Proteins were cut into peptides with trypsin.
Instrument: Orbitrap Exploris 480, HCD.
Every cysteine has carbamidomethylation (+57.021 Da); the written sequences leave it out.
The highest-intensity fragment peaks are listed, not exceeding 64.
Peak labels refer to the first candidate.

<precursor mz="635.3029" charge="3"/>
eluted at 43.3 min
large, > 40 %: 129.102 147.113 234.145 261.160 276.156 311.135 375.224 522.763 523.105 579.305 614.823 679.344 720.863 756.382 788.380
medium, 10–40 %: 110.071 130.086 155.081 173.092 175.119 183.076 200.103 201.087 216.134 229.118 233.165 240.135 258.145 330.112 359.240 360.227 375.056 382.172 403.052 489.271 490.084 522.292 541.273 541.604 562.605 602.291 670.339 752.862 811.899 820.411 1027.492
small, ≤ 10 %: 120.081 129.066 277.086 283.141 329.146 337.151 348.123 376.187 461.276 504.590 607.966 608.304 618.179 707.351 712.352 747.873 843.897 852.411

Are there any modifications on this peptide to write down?
Yes (oxidation on M5).

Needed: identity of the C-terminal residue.
Arginine, i.e. R.

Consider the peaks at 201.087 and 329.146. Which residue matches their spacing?
The two peaks differ by 128.059; this matches glutamine (Q), residue mass 128.059.

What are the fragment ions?
756.382 is y14-CH4SO^2 | 679.344 is y12^2 | 614.823 is y11^2 | 720.863 is y13-CH4SO^2 | 311.135 is b3-H2O | 579.305 is y10^2 | 522.763 is y9^2 | 788.380 is y14^2 | 752.862 is y13^2 | 359.240 is y3 | 175.119 is y1 | 183.076 is b2-H2O | 173.092 is a2 | 382.172 is b4-H2O | 820.411 is y15-CH4SO^2 | 670.339 is y12-H2O^2 | 1027.492 is y9-NH3 | 330.112 is int(AM(ox)E-H2O) | 201.087 is b2 | 852.411 is y15^2 | 329.146 is b3 | 843.897 is y15-NH3^2 | 348.123 is int(AM(ox)E)

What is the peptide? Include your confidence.
1. EAQAM(ox)EALGNNREDLAR | 0.99